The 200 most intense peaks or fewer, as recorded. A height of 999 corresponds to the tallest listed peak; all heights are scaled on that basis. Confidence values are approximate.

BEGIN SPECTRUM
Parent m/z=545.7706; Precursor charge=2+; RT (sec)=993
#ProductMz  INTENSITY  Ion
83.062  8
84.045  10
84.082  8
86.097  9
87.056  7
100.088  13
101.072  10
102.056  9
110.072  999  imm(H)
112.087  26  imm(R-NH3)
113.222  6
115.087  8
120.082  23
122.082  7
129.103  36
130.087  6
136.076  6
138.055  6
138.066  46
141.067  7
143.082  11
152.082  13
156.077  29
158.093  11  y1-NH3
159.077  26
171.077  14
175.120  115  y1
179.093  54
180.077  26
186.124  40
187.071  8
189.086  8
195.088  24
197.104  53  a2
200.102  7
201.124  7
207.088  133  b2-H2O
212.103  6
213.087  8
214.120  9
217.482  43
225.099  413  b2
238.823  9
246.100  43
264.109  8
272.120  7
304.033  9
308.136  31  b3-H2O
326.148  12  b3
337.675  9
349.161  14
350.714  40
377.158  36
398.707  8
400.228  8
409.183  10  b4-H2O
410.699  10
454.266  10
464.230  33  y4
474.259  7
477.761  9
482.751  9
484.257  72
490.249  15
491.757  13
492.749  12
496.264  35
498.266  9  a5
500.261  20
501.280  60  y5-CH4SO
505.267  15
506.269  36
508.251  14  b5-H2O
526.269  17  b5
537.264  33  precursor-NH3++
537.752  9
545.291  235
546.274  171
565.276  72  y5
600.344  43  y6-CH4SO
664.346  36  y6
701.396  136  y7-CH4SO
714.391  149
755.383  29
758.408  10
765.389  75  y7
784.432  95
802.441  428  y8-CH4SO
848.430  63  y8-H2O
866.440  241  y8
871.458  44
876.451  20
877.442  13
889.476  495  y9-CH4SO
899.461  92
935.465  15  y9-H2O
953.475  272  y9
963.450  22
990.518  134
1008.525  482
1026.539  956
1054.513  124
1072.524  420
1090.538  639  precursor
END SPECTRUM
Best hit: HSTTVTAAM(+15.99)R
Confidence: high, 99%
Molecular formula: C43H75N15O16S; Calculated mass: 1089.5237 Da; Mass error: +2.7 ppm; Explained intensity: 53%; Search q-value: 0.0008; Protein's organism: Homo sapiens

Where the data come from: Biological source: Homo sapiens. Sample conditions: extract: MHC class I immunoprecipitated peptides. The peptides were measured without protease digestion. Instrument | orbitrap.